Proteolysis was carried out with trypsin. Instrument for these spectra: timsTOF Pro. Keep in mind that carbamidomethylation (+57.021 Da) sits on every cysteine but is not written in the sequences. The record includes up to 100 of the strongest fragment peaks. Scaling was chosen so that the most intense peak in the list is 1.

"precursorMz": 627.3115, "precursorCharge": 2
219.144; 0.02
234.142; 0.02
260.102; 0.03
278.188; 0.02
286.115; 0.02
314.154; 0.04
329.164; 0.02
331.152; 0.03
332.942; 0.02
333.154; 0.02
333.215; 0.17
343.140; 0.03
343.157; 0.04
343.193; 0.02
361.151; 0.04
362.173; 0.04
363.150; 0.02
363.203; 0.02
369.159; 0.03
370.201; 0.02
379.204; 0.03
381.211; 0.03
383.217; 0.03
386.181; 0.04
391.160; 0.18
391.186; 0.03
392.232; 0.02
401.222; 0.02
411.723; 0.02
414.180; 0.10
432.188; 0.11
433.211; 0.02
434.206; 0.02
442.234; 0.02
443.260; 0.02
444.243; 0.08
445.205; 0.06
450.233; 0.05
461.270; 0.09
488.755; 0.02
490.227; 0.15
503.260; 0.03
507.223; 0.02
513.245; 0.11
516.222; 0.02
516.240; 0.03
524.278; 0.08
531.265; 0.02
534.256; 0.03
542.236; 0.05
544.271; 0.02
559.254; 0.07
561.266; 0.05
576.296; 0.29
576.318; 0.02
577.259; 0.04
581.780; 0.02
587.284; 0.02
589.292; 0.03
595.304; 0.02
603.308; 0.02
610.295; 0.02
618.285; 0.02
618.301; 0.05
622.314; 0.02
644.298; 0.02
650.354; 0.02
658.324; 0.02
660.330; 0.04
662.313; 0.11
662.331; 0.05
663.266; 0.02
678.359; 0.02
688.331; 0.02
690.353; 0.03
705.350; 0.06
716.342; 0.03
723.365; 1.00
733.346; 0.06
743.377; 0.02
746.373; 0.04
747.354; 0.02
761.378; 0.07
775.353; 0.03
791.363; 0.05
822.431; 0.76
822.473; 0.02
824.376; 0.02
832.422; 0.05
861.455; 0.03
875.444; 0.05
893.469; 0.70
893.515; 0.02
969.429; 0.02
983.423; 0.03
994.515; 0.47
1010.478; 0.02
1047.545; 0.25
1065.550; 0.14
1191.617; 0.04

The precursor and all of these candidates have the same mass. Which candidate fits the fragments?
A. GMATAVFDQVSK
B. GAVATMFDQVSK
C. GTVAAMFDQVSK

Pick A, GMATAVFDQVSK. The counts of b and y ions that match are 14 for A, 6 for B and 6 for C.

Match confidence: 0.99
Matched peaks:
723.365 y6
822.431 y7
893.469 y8
994.515 y9
576.296 y5
1047.545 y10-H2O
391.160 internal FDQ
333.215 y3
490.227 internal VFDQ
1065.550 y10
432.188 b5
513.245 b6-H2O
414.180 b5-H2O
461.270 y4
524.278 y10-H2O++
444.243 y4-NH3
705.350 y6-H2O
875.444 y8-H2O
618.301 parent-H2O++
361.151 b4
343.157 internal DQV
503.260 a6
343.140 b4-H2O
260.102 b3
443.260 y4-H2O
234.142 y2
343.193 internal ATAV
488.755 y9-H2O++
531.265 b6
411.723 y7++